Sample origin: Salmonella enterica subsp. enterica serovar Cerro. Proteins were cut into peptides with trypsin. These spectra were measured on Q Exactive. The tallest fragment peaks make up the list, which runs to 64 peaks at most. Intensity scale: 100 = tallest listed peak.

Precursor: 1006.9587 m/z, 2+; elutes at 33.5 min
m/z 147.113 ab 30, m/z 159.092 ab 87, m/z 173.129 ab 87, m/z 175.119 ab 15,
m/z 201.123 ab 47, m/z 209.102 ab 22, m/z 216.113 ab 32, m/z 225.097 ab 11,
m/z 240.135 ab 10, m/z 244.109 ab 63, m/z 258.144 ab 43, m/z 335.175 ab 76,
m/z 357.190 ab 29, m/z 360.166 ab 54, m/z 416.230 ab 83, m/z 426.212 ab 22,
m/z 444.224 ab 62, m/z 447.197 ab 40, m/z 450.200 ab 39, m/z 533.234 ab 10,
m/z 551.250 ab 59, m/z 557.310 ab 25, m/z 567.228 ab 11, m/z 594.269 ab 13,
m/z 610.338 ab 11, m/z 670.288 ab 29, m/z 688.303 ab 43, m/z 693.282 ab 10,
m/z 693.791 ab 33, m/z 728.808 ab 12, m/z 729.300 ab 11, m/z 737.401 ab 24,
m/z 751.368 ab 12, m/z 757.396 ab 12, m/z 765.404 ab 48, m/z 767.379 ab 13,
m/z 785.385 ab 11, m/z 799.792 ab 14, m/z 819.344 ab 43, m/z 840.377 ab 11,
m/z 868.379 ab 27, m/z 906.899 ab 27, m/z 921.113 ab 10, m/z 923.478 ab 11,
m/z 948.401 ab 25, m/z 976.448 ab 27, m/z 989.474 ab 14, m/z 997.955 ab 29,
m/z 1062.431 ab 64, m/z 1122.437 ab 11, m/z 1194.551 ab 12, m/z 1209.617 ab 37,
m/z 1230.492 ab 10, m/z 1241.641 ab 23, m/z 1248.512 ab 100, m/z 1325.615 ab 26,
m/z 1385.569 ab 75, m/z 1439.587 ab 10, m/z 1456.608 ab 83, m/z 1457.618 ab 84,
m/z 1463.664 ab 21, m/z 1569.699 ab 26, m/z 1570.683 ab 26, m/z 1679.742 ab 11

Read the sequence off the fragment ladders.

Precursor record: m/z 1006.9587 | charge 2+ | neutral mass 2011.903 Da.

We read the y series from the C-terminus, starting from water plus a proton (19.018):
y1 147.113: +128.095 = K
y3 335.175: +188.062 = a gap (could be G + M, or S + T, in either order)
y4 450.200: +115.025 = D
y5 551.250: +101.050 = T
y6 688.303: +137.053 = H
y7 819.344: +131.041 = M
y8 948.401: +129.057 = E
y9 1062.431: +114.030 = N
y10 1248.512: +186.081 = W
y11 1385.569: +137.057 = H
y12 1456.608: +71.039 = A
y13 1569.699: +113.091 = L/I
Intact peptide (MH+) less the final y ion: 443.21 = an unread stretch

Reading from the N-terminal end, the b series starts at a proton (1.007):
b2 201.123: +200.116 = a gap (could be L/I + S, or T + V, in either order)
b3 258.144: +57.021 = G
b4 444.224: +186.080 = W
b5 557.310: +113.086 = L/I
b7 765.404: +208.094 = a gap (could be A + H, in either order)
b ion 1194.551: +429.147 = an unread stretch

Result: [200.116 Da]GWLAHWNEMHTD[188.062 Da]K, incomplete where a mass is shown. Each L may be isoleucine.

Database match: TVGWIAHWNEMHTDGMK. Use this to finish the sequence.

TV weighs 200.116, for the gap of 200.116.
GM weighs 188.062, for the gap of 188.062.
Peptide mass: 2011.903 Da (calculated).

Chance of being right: 90%
Other candidates: TVGWIAHWNEMHSEGMK, probability 10%
What each peak is, assuming the first: 147.113 (y1) | 335.175 (y3) | 450.200 (y4) | 551.250 (y5) | 688.303 (y6) | 819.344 (y7) | 948.401 (y8) | 1062.431 (y9) | 1248.512 (y10) | 1385.569 (y11) | 693.282 (y11++) | 1456.608 (y12) | 728.808 (y12++) | 1569.699 (y13) | 906.899 (y15++) | 201.123 (b2) | 258.144 (b3) | 444.224 (b4) | 557.310 (b5) | 765.404 (b7) | 1194.551 (b10) | 1325.615 (b11) | 868.379 (b15++) | 533.234 (y5-H2O) | 670.288 (y6-H2O) | 1230.492 (y10-H2O) | 1439.587 (y12-NH3) | 240.135 (b3-H2O) | 426.212 (b4-H2O) | 610.338 (b6-H2O) | 173.129 (a2) | 416.230 (a4) | 997.955 (precursor-H2O++) | 209.102 (internal AH) | 216.113 (internal GW-CO) | 244.109 (internal GW) | 357.190 (internal GWI) | 567.228 (internal HWNE) | 159.092 (imm. W) | 1457.618 (y12 isotope)